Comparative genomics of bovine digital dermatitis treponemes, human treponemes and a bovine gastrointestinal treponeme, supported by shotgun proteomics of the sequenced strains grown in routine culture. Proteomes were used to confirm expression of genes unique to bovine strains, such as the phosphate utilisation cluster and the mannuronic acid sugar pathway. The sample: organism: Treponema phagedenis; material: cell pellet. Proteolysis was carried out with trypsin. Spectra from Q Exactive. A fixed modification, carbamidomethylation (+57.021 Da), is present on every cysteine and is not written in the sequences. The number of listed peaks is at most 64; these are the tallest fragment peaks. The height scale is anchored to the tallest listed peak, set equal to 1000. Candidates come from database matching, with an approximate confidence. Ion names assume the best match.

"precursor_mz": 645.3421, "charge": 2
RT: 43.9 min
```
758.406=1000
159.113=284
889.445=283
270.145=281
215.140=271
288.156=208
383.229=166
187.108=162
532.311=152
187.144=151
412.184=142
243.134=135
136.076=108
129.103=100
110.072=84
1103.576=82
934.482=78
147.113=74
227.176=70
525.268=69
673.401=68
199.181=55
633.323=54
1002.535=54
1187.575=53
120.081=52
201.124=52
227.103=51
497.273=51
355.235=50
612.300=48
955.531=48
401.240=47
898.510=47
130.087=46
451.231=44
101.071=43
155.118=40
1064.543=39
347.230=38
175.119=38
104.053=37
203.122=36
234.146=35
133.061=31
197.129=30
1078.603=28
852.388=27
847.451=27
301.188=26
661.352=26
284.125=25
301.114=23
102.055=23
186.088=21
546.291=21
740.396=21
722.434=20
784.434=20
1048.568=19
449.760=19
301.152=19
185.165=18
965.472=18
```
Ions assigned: y_1+ +K (147.113), y_2+ +S (234.146), y_3+ +L (347.230), y_5+ +GQ (532.311), y_6+ +E (661.352), y_7+ +P (758.406), y_8+ +M (889.445), y_9+ +L (1002.535), y_10+ +T (1103.576), b_2+ +SV (187.108), b_3+ +T (288.156), b_4+ +L (401.240), y_1-H2O+ (129.103), y_1-NH3+ (130.087), y_7-H2O+ (740.396), b_3-H2O+ (270.145), b_4-H2O+ (383.229), a_2+ (159.113), int. GQ (186.088), int. TL-CO (187.144), int. TL-H2O (197.129), int. VT (201.124), int. TL (215.140), int. PE (227.103), int. PEG (284.125), int. PEGQ (412.184), int. PEGQL (525.268), int. PEGQLS (612.300), Imm-Q (101.071), Imm-E (102.055), Imm-M (104.053)
Best hit: SVTLMPEGQLSK
Match confidence: secure
Molecular formula: C55H96N14O19S
Matched intensity: 73%
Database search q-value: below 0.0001
Stretches of unproven order: S1-V2, G8-Q9